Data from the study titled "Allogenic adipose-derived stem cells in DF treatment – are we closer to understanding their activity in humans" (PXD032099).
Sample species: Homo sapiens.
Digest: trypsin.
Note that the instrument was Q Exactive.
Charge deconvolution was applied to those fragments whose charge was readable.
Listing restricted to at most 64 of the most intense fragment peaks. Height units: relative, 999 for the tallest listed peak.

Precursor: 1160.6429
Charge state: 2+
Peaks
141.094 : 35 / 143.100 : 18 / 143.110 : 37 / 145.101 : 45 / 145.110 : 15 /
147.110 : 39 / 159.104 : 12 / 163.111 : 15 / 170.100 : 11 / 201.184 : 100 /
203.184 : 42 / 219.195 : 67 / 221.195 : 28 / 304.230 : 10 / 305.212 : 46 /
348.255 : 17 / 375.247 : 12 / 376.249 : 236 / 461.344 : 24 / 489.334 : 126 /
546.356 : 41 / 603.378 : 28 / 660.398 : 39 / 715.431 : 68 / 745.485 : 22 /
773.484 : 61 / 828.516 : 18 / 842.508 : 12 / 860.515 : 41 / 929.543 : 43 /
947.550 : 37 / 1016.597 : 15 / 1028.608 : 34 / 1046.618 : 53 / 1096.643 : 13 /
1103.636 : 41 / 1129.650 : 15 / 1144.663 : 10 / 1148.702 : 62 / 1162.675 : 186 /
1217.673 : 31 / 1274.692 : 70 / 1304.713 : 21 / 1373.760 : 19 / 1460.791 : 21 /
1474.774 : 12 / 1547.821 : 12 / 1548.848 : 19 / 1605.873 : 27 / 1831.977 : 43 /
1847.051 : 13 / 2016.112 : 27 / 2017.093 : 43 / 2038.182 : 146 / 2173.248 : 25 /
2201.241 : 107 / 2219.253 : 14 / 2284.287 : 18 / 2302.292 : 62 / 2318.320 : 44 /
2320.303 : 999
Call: [iTRAQ8plex]-AIGGGLSSVGGGSSTIK[iTRAQ8plex]YT, 99%
Mods: an iTRAQ 8-plex tag on the N-terminus and an iTRAQ 8-plex tag on K17 | Formula: C87[13C]14H170N26[15N]2O33 | Mass error: -7.9 ppm | Precursor neutral mass: 2319.271 Da | Specificity: one end was not made by the enzyme | Residues the ladder does not order: S14-T15
Matched peaks: 305.212 -> whole tag, 348.255 -> a1, 376.249 -> b1, 461.344 -> a2, 489.334 -> b2, 546.356 -> b3, 603.378 -> b4, 660.398 -> b5, 715.431 -> y3, 745.485 -> a6, 773.484 -> b6, 828.516 -> y4, 842.508 -> b7-H2O, 860.515 -> b7, 947.550 -> b8, 1016.597 -> y6, 1028.608 -> b9-H2O, 1046.618 -> b9, 1103.636 -> b10, 1217.673 -> b12, 1274.692 -> y10, 1304.713 -> b13, 1373.760 -> y11, 1460.791 -> y12, 1474.774 -> b15-H2O, 1547.821 -> y13, 1605.873 -> b16, 1831.977 -> y17, 2038.182 -> b17, 2173.248 -> a18, 2201.241 -> b18, 2320.303 -> p